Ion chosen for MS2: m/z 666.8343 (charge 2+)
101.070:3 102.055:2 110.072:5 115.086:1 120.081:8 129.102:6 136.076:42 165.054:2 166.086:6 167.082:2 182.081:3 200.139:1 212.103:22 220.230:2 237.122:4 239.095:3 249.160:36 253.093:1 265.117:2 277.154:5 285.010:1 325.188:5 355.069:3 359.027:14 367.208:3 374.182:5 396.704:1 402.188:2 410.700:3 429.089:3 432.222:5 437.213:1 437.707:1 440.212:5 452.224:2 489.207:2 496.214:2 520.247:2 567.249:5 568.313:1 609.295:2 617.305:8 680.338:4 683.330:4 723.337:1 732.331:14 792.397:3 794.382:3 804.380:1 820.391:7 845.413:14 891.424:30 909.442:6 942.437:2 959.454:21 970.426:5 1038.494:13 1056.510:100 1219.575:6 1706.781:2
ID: LYPNIDKDHAF [high, 99%]
Mods: none; Formula: C62H89N15O18; Precursor error: +2.3 ppm; Explained intensity: 71%; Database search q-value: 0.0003; Observed mass: 1331.654 Da; Residues whose order the peaks leave open: none
Annotated peaks: y9 1056.51, Imm-Y 136.08, a2 249.16, int(PN) 212.10, y8 959.45, y7 845.41, y6 732.33, y9-H2O 1038.49, Imm-F 120.08, y5 617.31, y10 1219.58, y1 166.09, Imm-H 110.07, int(PNID) 440.21, b2 277.15, int(PNI) 325.19, y3 374.18, y2 237.12, int(PNIDKD) 683.33, y8-NH3 942.44, int(DKDH) 496.21, y4 489.21, int(KDHA) 452.22, y9-NH3^2 520.25, int(DH) 253.09

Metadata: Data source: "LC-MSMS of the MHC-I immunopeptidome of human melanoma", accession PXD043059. The sample under study is from Homo sapiens. Recorded for this sample: extract: MHC class I immunoprecipitated peptides. No protease digestion was performed before the peptides were measured. The mass spectrometer used for acquisition was orbitrap.